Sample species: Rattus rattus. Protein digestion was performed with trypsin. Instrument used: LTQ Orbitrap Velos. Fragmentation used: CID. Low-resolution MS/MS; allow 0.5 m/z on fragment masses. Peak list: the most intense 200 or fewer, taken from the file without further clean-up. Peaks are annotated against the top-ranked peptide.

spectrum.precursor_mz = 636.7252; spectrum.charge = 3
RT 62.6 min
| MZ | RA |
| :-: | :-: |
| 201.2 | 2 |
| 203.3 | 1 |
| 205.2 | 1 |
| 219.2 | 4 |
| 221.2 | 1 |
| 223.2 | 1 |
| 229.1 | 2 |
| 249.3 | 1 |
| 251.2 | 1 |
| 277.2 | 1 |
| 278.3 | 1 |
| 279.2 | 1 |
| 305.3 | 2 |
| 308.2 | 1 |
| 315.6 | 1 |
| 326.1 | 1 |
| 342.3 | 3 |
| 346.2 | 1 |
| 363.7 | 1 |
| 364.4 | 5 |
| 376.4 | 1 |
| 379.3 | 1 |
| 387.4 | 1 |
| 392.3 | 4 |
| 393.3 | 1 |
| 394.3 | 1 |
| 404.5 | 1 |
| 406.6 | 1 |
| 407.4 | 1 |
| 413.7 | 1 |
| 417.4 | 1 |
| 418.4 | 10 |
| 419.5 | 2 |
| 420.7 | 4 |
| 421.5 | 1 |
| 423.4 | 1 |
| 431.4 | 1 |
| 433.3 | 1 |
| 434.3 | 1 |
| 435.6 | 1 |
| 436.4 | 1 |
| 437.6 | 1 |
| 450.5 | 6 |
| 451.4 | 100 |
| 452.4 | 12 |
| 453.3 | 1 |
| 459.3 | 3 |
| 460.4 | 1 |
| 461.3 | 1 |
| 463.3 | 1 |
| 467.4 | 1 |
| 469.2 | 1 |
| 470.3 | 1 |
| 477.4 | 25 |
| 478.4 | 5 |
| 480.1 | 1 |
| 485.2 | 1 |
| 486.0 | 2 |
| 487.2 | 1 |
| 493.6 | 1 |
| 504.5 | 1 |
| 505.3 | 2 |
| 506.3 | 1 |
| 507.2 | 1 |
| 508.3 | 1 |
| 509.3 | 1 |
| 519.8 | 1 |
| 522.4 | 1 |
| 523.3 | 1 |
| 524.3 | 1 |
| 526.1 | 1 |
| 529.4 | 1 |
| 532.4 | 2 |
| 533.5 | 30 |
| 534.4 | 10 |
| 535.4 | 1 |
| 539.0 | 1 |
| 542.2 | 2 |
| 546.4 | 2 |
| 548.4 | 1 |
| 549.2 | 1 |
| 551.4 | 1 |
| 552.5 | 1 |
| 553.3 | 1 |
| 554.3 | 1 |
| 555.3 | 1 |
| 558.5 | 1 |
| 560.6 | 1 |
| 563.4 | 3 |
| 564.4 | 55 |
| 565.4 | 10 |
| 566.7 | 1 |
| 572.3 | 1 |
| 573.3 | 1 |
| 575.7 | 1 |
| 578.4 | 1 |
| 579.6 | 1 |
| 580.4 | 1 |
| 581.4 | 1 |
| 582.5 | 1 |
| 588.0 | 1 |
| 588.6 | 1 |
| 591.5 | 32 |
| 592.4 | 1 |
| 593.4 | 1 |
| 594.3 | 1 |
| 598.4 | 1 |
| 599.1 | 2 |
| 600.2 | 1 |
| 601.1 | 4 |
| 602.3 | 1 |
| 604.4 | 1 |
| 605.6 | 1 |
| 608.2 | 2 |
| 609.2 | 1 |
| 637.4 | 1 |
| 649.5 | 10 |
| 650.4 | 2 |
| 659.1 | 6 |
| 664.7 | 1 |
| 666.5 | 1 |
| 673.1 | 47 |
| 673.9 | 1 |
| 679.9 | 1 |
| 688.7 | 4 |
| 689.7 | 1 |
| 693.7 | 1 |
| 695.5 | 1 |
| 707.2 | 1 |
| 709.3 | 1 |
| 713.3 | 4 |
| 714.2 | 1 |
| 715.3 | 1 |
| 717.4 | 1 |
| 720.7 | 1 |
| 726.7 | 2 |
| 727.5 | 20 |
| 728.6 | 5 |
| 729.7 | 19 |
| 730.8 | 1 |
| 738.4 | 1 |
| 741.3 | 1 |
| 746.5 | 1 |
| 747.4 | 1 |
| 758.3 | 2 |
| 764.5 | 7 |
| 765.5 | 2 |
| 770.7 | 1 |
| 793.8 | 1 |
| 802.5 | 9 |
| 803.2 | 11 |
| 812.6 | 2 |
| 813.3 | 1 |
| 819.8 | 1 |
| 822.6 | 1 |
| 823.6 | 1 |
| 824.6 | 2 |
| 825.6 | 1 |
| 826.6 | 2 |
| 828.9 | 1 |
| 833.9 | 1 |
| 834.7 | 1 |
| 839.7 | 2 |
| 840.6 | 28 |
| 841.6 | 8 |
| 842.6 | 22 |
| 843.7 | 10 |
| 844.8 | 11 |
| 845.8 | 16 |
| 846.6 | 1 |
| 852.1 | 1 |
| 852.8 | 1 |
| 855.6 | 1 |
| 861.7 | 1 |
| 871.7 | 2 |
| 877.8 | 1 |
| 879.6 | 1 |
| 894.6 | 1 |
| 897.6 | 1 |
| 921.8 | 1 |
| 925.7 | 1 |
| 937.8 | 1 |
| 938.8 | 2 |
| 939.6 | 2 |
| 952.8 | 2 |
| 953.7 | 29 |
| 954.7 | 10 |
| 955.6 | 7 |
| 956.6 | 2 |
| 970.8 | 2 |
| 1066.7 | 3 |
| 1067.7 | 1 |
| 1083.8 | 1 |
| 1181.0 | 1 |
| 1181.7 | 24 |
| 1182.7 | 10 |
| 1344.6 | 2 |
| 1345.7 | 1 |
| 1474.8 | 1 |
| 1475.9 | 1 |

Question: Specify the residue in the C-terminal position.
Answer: The residue is lysine (K).

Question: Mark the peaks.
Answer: 451.4 = y1 +K[iTRAQ8plex], 564.4 = y2 +L, 842.6 = y4 +DY, 688.7 = y9 2+, 418.4 = b1 +[iTRAQ8plex]-I, 533.5 = b2 +D, 840.6 = b5 +PPL, 420.7 = b5 2+, 953.7 = b6 +I, 477.4 = b6 2+, 1066.7 = b7 +I, 673.1 = b9 2+ +DY, 729.7 = b10 2+ +L, 824.6 = y4-H2O, 591.5 = y7 2+ or b8 2+, 727.5 = y3 or b4, 1181.7 = b8 or y7, 419.5 = b1 iso1, 452.4 = y1 iso1, 534.4 = b2 iso1, 565.4 = y2 iso1, 825.6 = y4-H2O iso1, 841.6 = b5 iso1, 843.7 = y4 iso1, 954.7 = b6 iso1, 1067.7 = b7 iso1

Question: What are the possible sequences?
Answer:
* [iTRAQ8plex]-IDPPLIIDYLK[iTRAQ8plex], very high, 99%